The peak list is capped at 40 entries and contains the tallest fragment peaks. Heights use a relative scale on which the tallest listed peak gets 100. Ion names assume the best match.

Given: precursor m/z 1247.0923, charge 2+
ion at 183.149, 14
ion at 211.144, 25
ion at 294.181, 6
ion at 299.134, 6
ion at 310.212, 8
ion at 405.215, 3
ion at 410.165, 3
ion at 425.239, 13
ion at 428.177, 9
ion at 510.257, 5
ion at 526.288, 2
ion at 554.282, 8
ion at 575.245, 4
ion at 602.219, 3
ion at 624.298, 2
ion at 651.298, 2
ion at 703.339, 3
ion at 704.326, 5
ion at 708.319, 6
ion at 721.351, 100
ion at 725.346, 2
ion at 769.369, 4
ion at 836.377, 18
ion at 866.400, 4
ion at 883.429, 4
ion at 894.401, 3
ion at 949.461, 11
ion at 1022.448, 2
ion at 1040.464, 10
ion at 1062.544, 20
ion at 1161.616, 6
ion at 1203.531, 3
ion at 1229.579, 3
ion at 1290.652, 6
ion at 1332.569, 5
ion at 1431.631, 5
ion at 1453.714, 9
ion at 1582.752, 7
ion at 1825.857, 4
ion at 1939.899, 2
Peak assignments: {"y2+": 294.181, "y4+": 510.257, "y5+": 624.298, "y6+": 721.351, "y7+": 836.377, "y8+": 949.461, "y9+": 1062.544, "y10+": 1161.616, "y11+": 1290.652, "y12+": 1453.714, "y13+": 1582.752, "y15+": 1825.857, "y16+": 1939.899, "b2+": 211.144, "b3+": 310.212, "b4+": 425.239, "b5+": 554.282, "b7+": 725.346, "b9+": 1040.464, "b10+": 1203.531, "b11+": 1332.569, "b12+": 1431.631, "y3-H2O+": 405.215, "y6-H2O+": 703.339, "y6-NH3+": 704.326, "b6-NH3+": 651.298, "b7-NH3+": 708.319, "b8-NH3+": 894.401, "b9-H2O+": 1022.448, "a2+": 183.149, "a5+": 526.288, "PNS internal": 299.134, "PNSE internal": 428.177, "PNSEF internal": 575.245}
First choice: PLVDENGWEYEVLLDPNSEFK [almost certain, 99%]
PTMs: none
Monoisotopic mass: 2492.1747 Da
Error: -1.9 ppm
Bonds covered: 17 of 20
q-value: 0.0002
Precursor neutral mass: 2492.170 Da
Residues the ladder does not order: P1-L2, S18-E19, F20-K21

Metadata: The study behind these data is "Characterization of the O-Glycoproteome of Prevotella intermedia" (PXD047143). Material from Prevotella intermedia ATCC 25611 = DSM 20706 was analysed. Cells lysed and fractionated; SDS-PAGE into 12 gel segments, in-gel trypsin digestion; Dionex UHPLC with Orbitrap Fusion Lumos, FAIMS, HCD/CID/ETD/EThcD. Recorded for this sample: strain: ATCC 25611. For digestion, trypsin was used. Run on Orbitrap Fusion Lumos.